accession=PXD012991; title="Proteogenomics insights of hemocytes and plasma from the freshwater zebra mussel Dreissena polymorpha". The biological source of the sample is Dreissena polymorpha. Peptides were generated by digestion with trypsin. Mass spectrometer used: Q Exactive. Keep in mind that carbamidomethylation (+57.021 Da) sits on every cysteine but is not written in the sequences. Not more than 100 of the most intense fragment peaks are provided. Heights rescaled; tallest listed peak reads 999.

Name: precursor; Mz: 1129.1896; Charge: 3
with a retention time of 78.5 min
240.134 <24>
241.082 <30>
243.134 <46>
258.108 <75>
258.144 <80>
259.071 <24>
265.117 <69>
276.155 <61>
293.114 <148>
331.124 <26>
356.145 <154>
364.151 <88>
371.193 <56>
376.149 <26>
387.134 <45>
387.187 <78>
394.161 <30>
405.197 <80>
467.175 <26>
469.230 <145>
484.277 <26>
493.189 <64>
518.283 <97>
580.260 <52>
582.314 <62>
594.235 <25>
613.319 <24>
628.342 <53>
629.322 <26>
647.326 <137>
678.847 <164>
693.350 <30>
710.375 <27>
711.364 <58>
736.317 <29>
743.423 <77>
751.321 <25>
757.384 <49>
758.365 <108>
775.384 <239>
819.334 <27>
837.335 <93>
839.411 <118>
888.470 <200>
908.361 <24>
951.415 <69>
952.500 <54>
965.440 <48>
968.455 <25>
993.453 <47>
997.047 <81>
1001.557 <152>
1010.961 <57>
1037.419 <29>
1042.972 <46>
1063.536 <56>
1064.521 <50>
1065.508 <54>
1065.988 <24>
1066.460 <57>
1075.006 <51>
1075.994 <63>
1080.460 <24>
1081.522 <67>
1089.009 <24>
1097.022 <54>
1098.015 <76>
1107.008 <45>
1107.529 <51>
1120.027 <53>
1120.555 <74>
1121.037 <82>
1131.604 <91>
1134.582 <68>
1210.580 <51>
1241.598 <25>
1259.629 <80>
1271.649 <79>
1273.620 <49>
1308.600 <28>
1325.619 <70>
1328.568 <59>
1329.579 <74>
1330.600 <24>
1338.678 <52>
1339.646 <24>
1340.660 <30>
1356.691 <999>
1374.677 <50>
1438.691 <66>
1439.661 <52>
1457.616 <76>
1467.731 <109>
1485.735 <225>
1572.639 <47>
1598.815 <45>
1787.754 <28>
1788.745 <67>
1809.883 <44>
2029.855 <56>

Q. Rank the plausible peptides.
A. AEYETQDAEKYEDTNIEPEELIQEIEEK, probable

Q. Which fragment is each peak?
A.
276.155: y2+
405.197: y3+
518.283: y4+
647.326: y5+
775.384: y6+
888.470: y7+
1001.557: y8+
1259.629: y10+
1356.691: y11+
678.847: y11++
1485.735: y12+
1598.815: y13+
364.151: b3+
493.189: b4+
594.235: b5+
837.335: b7+
908.361: b8+
1037.419: b9+
1328.568: b11+
1457.616: b12+
1572.639: b13+
2029.855: b17+
258.144: y2-H2O+
387.187: y3-H2O+
629.322: y5-H2O+
757.384: y6-H2O+
758.365: y6-NH3+
1338.678: y11-H2O+
1339.646: y11-NH3+
1467.731: y12-H2O+
243.134: int(IE)
258.108: int(QE)
265.117: int(EY-CO)
293.114: int(EY)
331.124: int(DTN)
356.145: int(EPE)
371.193: int(IQE)
376.149: int(YET-H2O)
394.161: int(YET)
469.230: int(IEPE)
484.277: int(ELIQ)
582.314: int(PEELI)
710.375: int(PEELIQ)
1329.579: b11+ 13C
1340.660: y11-NH3+ 13C

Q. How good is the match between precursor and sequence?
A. Calculated m/z 1129.1825 implies an error of +6.3 ppm.

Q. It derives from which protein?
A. Uncharacterized protein (DPMN_012013, A0A9D4N1L6), residues 421 to 448.

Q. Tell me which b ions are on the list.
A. b3, b4, b5, b7, b8, b9, b11, b12, b13 and b17.